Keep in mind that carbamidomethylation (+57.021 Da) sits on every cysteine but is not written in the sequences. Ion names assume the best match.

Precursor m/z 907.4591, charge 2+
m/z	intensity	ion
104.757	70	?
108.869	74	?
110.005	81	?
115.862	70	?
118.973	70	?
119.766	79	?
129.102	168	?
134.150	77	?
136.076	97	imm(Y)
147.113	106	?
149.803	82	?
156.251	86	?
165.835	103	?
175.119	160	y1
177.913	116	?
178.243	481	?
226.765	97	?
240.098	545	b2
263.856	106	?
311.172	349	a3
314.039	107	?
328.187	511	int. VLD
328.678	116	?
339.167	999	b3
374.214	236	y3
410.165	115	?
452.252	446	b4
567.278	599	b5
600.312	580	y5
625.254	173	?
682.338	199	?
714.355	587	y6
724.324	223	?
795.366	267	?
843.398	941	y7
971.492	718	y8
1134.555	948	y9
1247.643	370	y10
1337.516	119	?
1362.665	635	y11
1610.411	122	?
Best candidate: [-17.0265]-QQVLDLYKENPEQAR (0.99)
Theoretical neutral mass: 1812.9006 Da | Mass error: +1.7 ppm | Share of listed intensity explained: 73% | Bonds covered: 11 of 14 | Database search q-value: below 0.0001 | Neutral mass: 1812.904 Da

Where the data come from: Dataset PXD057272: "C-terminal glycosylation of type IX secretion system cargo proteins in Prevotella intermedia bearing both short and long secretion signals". Species: Prevotella intermedia ATCC 25611 = DSM 20706. The sample: strain: ATCC 25611; medium: brain-heart infusion and tryptic soy broth with hemin, vitamin K and cysteine; time: 24 h growth. Protease used: trypsin. Instrument used: Orbitrap Fusion Lumos.